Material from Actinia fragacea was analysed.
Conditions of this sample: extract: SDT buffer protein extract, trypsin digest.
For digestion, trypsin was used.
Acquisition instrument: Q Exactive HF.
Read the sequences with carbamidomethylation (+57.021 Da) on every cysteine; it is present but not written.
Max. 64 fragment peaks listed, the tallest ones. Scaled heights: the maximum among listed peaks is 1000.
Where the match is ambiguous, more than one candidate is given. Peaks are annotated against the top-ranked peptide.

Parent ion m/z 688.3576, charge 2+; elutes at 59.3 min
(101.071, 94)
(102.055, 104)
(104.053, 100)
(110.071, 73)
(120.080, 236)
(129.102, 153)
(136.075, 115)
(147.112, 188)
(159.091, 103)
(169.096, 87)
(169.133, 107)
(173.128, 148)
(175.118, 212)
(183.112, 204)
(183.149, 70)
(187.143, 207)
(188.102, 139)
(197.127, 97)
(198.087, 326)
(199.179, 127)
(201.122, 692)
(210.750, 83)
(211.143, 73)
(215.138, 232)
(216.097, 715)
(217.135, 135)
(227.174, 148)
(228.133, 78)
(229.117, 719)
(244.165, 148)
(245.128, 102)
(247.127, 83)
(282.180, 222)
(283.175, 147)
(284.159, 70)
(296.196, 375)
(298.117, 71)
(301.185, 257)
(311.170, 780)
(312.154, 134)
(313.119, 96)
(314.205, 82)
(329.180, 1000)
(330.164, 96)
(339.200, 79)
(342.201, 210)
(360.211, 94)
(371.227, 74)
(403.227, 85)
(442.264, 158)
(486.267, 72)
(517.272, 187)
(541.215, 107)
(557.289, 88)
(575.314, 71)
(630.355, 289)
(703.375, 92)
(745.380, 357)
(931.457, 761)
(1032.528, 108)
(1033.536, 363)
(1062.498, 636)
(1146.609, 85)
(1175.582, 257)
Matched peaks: immonium E 102.06, immonium M 104.05, immonium W 159.09, a2+ 173.13, y1+ 175.12, b2-H2O+ 183.11, b2+ 201.12, b3-H2O+ 296.20, b3+ 314.21, internal IVE 342.20, y3+ 403.23, y5+ 630.36, y6+ 745.38, y7+ 931.46, y8+ 1062.50, y9+ 1175.58
Best match: VTIMWDNIVER
ID confidence: very strong, 99%
PTMs: none | Chemical formula: C61H98N16O18S | Calculated monoisotopic mass: 1374.6966 Da | Mass error: +3.0 ppm | Matched intensity: 34% | Protein: Metalloendopeptidase (LOC116306207, A0A6P8J3F8) | Location: 166-176 | Specificity: one end was not made by the enzyme | Order not fixed by the main ion series: V1-T2, N7-I8, V9-E10